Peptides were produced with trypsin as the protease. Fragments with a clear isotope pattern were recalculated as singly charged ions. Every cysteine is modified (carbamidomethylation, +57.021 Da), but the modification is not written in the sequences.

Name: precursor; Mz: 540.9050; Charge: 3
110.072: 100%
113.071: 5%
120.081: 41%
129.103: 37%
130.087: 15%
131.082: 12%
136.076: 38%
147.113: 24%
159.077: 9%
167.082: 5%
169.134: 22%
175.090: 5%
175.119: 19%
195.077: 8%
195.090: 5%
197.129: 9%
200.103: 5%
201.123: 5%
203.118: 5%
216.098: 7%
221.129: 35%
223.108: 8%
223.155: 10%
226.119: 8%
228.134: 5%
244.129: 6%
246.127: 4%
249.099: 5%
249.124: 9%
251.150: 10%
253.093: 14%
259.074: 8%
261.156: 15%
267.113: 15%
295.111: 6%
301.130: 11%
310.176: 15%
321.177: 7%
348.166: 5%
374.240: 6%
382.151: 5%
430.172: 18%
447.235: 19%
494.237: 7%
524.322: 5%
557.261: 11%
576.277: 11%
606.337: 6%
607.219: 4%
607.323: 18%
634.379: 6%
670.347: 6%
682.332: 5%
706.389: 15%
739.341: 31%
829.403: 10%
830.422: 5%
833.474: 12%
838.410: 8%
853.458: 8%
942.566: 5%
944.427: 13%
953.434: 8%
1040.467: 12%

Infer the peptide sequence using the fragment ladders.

The precursor ion (m/z 540.9050, charge 3+) has a neutral mass of 1619.693 Da.

y ladder, read from the C-terminal end, beginning with water plus a proton (19.018):
y1 147.113: +128.095 = K
y2 310.176: +163.063 = Y
y3 447.235: +137.059 = H
y4 576.277: +129.042 = E
y5 739.341: +163.064 = Y
y6 838.410: +99.069 = V
y7 953.434: +115.024 = D
y8 1040.467: +87.033 = S
MH+ exceeds the last y ion by 580.23, corresponding to an unread stretch

From these steps alone: <580.23>SDVYEHYK.

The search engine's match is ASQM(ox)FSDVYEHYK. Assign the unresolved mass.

The gap of 580.23 is ASQM(ox)F, calculated 580.232.
Calculated mass 1619.693 Da; observed 1619.693 Da.

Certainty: 99%
Fragment annotation: imm(H) at 110.072, imm(F) at 120.081, y1-H2O at 129.103, y1-NH3 at 130.087, a2 at 131.082, imm(Y) at 136.076, y1 at 147.113, b2 at 159.077, internal-SQ at 216.098, internal-M(ox)F at 295.111, internal-HY at 301.130, y2 at 310.176, internal-YEH at 430.172, y3 at 447.235, y4 at 576.277, y5 at 739.341, y6 at 838.410, y7 at 953.434, y8 at 1040.467